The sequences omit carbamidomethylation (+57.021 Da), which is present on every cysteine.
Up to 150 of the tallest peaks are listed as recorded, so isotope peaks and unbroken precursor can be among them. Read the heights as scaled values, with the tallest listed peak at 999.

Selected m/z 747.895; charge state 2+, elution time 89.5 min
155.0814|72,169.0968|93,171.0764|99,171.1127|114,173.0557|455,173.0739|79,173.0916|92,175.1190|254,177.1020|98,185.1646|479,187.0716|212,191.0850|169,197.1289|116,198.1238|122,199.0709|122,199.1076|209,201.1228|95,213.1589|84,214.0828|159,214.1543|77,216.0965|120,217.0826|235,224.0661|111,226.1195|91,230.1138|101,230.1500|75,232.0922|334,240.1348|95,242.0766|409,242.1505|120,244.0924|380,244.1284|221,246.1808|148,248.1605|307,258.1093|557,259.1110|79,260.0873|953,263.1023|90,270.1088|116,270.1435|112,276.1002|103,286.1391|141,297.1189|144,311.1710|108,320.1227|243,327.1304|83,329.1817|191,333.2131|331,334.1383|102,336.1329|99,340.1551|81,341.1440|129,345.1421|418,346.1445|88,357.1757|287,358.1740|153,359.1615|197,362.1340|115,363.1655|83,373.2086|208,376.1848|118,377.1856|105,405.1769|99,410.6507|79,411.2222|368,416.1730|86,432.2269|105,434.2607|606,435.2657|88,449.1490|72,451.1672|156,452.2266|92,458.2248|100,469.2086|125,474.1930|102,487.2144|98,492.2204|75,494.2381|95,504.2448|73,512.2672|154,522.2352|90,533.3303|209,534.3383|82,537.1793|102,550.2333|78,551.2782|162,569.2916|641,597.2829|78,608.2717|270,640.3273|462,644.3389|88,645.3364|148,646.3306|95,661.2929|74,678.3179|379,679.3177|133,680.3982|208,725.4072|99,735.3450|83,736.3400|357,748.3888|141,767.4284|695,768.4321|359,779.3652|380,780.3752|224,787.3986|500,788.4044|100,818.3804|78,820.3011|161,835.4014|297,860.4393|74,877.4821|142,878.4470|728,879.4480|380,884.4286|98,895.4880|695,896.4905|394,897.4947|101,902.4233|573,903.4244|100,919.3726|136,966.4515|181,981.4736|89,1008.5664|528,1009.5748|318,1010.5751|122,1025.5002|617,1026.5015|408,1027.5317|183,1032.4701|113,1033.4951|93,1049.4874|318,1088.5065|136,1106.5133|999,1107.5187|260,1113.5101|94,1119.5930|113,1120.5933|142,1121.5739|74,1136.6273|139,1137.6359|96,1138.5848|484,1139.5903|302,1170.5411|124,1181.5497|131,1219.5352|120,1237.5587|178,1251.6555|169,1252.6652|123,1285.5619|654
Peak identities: y2 +VK 246.1808, y3 +S 333.2131, y4 +T 434.2607, y5 +V 533.3303, y6 +F 680.3982, y7 +S 767.4284, y8 +Q 895.4880, y9 +L 1008.5664, y10 +Q 1136.6273, y11 +D 1251.6555, b3 +AAT 244.1284, b5 +DQ 487.2144, y8-H2O 877.4821, b3-H2O 226.1195, b4-H2O 341.1440, b5-H2O 469.2086, LQS-H2O internal 311.1710, TDQ-H2O internal 327.1304, LQS internal 329.1817, TDQ internal 345.1421, DQL internal 357.1757, QSF internal 363.1655, TDQL internal 458.2248, TDQ internal iso1 346.1445, y4 iso1 435.2657, y5 iso1 534.3383, y7 iso1 768.4321, y8 iso1 896.4905, y8 iso2 897.4947, y9 iso1 1009.5748, y9 iso2 1010.5751, y10 iso1 1137.6359, y11 iso1 1252.6652
Plausible peptides:
1. AATDQLQSFVTSVK 99%
Modified residues: none; Calculated monoisotopic mass: 1493.7726 Da; Bonds covered: 10 of 13; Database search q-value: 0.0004; Protein's organism: Cupriavidus metallidurans

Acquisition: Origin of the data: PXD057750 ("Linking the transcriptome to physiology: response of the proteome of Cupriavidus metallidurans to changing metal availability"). The sample is from Cupriavidus metallidurans CH34. Conditions of this sample: medium: Tris-buffered mineral salt medium with sodium gluconate. The protease used was trypsin. Spectra were recorded on Orbitrap Exploris 480 using HCD fragmentation.